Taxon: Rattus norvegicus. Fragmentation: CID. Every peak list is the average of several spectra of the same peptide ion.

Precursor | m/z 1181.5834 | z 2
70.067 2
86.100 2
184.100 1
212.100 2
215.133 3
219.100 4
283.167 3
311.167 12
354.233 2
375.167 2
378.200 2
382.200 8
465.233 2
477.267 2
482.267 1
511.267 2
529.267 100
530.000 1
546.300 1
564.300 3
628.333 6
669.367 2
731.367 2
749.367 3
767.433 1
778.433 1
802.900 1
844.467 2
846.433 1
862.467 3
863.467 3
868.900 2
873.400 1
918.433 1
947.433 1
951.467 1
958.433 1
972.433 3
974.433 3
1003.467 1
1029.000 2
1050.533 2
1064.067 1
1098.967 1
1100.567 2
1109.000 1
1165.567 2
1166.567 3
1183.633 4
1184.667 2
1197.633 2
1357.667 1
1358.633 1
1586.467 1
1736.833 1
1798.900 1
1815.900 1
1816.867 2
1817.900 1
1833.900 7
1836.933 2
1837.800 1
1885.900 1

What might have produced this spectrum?
TIYVSGQIGMDPSSGQLVPGGVAE 99%

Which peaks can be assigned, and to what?
70.067: immonium P; 212.100: internal PGG; 215.133: b(2); 219.100: y(2); 311.167: internal VPGG; 378.200: b(3); 477.267: b(4); 511.267: y(6)-H2O; 529.267: y(6); 546.300: b(5)-H2O; 564.300: b(5); 628.333: y(7); 731.367: b(7)-H2O; 749.367: b(7); 844.467: b(8)-H2O; 862.467: b(8); 1050.533: b(10); 1100.567: y(12); 1165.567: b(11); 1166.567: b(11)+i; 1197.633: y(13); 1798.900: y(19); 1815.900: b(18)-H2O; 1816.867: b(18)-NH3; 1817.900: b(18)-NH3+i; 1833.900: b(18); 1885.900: y(20)

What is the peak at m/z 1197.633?
m/z 1197.633: y(13), the last 13 residues (PSSGQLVPGGVAE), charge 1+.

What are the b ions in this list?
b2, b3, b4, b5, b7, b8, b10, b11 and b18.